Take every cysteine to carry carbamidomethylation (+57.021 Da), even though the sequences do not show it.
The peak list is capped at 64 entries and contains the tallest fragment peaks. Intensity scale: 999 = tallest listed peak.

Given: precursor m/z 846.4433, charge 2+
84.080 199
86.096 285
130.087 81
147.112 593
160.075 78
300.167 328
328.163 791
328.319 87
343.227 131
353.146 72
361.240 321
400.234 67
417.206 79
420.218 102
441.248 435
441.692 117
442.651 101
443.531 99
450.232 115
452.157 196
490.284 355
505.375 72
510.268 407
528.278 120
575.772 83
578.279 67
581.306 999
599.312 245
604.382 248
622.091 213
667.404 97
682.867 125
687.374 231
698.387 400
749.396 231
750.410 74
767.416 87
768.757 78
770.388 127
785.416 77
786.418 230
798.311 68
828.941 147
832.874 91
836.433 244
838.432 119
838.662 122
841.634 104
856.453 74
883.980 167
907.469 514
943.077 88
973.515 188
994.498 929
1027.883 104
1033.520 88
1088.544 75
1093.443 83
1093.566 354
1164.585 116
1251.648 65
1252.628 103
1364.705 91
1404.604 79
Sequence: (fo)-WLLSAVSASGTTETLK
Certainty: 0.90
Close rivals: none close
Modified residues: formylation on the N-terminus; Calculated mass: 1690.8778 Da; Error: -3.4 ppm
What each peak is: imm. K-NH3 = 84.080 | imm. L/I = 86.096 | y1-NH3+ = 130.087 | y1+ = 147.112 | a2+ = 300.167 | b2+ = 328.163 | y3-H2O+ = 343.227 | y3+ = 361.240 | b3+ = 441.248 | y4+ = 490.284 | b4-H2O+ = 510.268 | b4+ = 528.278 | b5-H2O+ = 581.306 | b5+ = 599.312 | y14++ = 682.867 | b6+ = 698.387 | y7+ = 749.396 | b7-H2O+ = 767.416 | b7+ = 785.416 | y8+ = 836.433 | b8-H2O+ = 838.432 | b8+ = 856.453 | y9+ = 907.469 | y10+ = 994.498 | y11+ = 1093.566 | y13+ = 1251.648 | y14+ = 1364.705

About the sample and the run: The protease here was trypsin. Frag. method: CID.